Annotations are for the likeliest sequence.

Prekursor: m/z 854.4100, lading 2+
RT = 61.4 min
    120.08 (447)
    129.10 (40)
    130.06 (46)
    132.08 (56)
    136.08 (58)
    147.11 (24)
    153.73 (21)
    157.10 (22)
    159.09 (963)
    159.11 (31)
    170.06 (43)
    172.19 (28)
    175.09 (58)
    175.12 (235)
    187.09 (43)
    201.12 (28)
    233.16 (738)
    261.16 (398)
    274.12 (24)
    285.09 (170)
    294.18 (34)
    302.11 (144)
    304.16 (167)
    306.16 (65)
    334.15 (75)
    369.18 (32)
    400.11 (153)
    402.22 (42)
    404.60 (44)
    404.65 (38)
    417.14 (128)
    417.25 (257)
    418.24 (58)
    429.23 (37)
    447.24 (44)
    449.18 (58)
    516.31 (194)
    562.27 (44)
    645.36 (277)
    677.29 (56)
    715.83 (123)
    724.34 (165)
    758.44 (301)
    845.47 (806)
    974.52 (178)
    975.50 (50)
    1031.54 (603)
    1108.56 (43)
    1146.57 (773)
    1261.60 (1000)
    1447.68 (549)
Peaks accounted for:
- imm F, 120.08
- imm W, 159.09
- y1, 175.12
- internal SL, 201.12
- a2, 233.16
- b2, 261.16
- internal WD, 302.11
- y2, 304.16
- internal FW-CO, 306.16
- internal FW, 334.15
- y3, 417.25
- b3-H2O, 429.23
- b3, 447.24
- internal FWD, 449.18
- y4, 516.31
- b4, 562.27
- y5, 645.36
- b5, 677.29
- y12-NH3 2+, 715.83
- y12 2+, 724.34
- y6, 758.44
- y7, 845.47
- y8, 974.52
- y9, 1031.54
- y10, 1146.57
- y11, 1261.60
- y12, 1447.68
Match: LFWDDGESLEVLER (high, 90%)
PTMs: none | Formula: C77H114N18O26 | Calculated mass: 1706.8152 Da | Precursor mass error: -5.7 ppm | Bond coverage: 12 of 13 | Protein match: Lysosomal alpha-glucosidase (GAA, P10253) | Location: 857-870 | Residues whose order the peaks leave open: L1-F2

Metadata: Sampled organism(s): Homo sapiens. Fragmentation mode: HCD.